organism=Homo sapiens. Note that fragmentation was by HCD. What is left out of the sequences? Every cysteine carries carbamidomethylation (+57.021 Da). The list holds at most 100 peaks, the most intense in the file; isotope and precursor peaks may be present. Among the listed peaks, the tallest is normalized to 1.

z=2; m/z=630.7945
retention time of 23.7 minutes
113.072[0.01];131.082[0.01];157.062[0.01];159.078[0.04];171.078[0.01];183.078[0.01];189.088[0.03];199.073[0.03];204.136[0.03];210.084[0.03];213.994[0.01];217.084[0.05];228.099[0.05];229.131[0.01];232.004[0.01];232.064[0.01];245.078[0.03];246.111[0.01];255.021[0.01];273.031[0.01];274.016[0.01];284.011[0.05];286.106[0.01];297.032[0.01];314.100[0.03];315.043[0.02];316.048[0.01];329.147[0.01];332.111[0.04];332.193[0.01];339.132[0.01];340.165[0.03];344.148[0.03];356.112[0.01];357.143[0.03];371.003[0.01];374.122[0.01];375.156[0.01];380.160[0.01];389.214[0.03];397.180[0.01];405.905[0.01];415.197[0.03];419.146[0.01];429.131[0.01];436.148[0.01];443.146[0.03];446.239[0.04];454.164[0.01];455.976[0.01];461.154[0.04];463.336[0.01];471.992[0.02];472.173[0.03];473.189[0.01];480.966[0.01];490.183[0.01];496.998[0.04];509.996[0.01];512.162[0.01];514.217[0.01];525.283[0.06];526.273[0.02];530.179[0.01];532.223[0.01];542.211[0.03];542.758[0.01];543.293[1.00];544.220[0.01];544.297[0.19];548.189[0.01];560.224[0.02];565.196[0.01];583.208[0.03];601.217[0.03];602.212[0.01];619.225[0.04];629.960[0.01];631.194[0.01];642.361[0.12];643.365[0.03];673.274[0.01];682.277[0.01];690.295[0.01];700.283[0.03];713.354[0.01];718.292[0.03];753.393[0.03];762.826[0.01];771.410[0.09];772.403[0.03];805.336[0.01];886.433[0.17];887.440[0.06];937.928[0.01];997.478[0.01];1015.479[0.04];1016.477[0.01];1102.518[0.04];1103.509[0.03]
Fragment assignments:
mz,ion
204.136,y2 +GK
332.193,y3 +Q
389.214,y4 +G
446.239,y5 +G
543.293,y6 +P
642.361,y7 +V
771.410,y8 +E
886.433,y9 +D
1015.479,y10 +E
1102.518,y11 +S
159.078,b2 +AS
246.111,b3 +S
375.156,b4 +E
490.183,b5 +D
619.225,b6 +E
718.292,b7 +V
526.273,y6-17
753.393,y8-18
997.478,y10-18
542.758,y11-18(2+)
228.099,b3-18
357.143,b4-18
472.173,b5-18
601.217,b6-18
700.283,b7-18
131.082,a2
690.295,a7
189.088,internal SE-28
199.073,internal SE-18
217.084,internal SE
245.078,internal ED
314.100,internal SED-18
332.111,internal SED
340.165,internal PGGQ
344.148,internal DEV
356.112,internal EDE-18
374.122,internal EDE
419.146,internal SSED
461.154,internal SEDE
473.189,internal EDEV
544.297,y6 M+1
643.365,y7 M+1
887.440,y9 M+1
1016.477,y10 M+1
Peptide call: ASSEDEVPGGQGK
Confidence in the match: 0.99
PTMs: none
Calculated monoisotopic mass: 1259.5630 Da
Matched intensity: 76%
Protein: Retinoic acid receptor gamma (RARG, P13631)
Observed mass: 1259.574 Da